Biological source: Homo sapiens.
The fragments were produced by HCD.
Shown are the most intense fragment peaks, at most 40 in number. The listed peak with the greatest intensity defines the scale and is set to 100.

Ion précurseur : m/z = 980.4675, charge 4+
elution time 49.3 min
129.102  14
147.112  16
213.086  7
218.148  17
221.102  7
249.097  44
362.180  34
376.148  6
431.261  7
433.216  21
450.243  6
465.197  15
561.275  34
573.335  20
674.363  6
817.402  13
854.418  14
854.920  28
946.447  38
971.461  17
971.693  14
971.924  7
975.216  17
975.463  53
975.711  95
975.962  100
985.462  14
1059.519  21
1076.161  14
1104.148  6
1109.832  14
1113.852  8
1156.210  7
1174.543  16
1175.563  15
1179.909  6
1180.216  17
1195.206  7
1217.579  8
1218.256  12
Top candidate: MMKNKQDSLQEYLERQHLAQLC[+57.0215]DIEEDAANVAK
ID confidence: 0.90
Modifications: carbamidomethylation on C22 | Matched intensity: 33% | Protein: Thioredoxin domain-containing protein 3 (NME8, Q8N427) | Position in protein: 266-298 | Neutral mass: 3917.841 Da
Annotation: p-H2O++++ = 975.962, y9 = 946.447, y10 = 1059.519, y6 = 573.335, y2 = 218.148, y1 = 147.112, y11 = 1174.543, y1-H2O = 129.102, y8 = 817.402, y4 = 431.261, int QHLA = 450.243